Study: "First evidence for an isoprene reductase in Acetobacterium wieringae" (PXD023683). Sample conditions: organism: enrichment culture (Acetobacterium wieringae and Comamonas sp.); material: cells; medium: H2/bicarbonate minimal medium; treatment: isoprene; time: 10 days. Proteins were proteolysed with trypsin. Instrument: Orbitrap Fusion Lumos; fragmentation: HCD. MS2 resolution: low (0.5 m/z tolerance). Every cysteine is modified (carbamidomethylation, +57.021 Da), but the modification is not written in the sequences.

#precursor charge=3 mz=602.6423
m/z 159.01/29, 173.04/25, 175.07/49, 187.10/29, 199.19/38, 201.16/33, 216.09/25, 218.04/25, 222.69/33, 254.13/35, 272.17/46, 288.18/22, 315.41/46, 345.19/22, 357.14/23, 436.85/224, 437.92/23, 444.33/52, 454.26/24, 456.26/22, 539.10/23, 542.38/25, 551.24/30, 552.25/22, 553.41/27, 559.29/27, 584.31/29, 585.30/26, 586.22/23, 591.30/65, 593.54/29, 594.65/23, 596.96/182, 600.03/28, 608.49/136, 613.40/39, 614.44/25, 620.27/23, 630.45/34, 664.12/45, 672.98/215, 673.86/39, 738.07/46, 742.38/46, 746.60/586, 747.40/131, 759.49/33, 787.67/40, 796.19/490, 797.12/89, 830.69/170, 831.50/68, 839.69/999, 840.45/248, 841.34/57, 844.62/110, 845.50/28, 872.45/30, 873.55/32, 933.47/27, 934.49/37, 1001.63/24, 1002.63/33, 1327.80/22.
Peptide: KSVFENNDLEADRLR
Chance of being right: 99%
PTMs: none
Chemical formula: C76H124N24O27
Monoisotopic mass: 1804.9068 Da
Precursor mass error: -0.9 ppm
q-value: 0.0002
Measured neutral mass: 1804.905 Da
Order taken from the database: F4-E5, N7-D8, D12-R13
Assigned peaks:
m/z 159.01/29 = ?, 173.04/25 = ?, 175.07/49 = y1, 187.10/29 = ?, 199.19/38 = b2-17, 201.16/33 = ?, 216.09/25 = b2, 218.04/25 = ?, 222.69/33 = ?, 254.13/35 = ?, 272.17/46 = ?, 288.18/22 = y2, 315.41/46 = ?, 345.19/22 = ?, 357.14/23 = ?, 436.85/224 = y7(2+), 437.92/23 = ?, 444.33/52 = ?, 454.26/24 = ?, 456.26/22 = ?, 539.10/23 = ?, 542.38/25 = ?, 551.24/30 = y9(2+), 552.25/22 = ?, 553.41/27 = ?, 559.29/27 = y4, 584.31/29 = ?, 585.30/26 = ?, 586.22/23 = ?, 591.30/65 = b5, 593.54/29 = ?, 594.65/23 = ?, 596.96/182 = parent-18(3+), 600.03/28 = ?, 608.49/136 = y10(2+), 613.40/39 = y5-17, 614.44/25 = ?, 620.27/23 = ?, 630.45/34 = y5, 664.12/45 = ?, 672.98/215 = y11(2+) or b12-18(2+), 673.86/39 = ?, 738.07/46 = ?, 742.38/46 = y6-17, 746.60/586 = y12(2+), 747.40/131 = ?, 759.49/33 = y6, 787.67/40 = ?, 796.19/490 = y13(2+), 797.12/89 = ?, 830.69/170 = y14-18(2+), 831.50/68 = ?, 839.69/999 = y14(2+), 840.45/248 = ?, 841.34/57 = ?, 844.62/110 = ?, 845.50/28 = ?, 872.45/30 = y7, 873.55/32 = ?, 933.47/27 = ?, 934.49/37 = b8, 1001.63/24 = ?, 1002.63/33 = ?, 1327.80/22 = ?.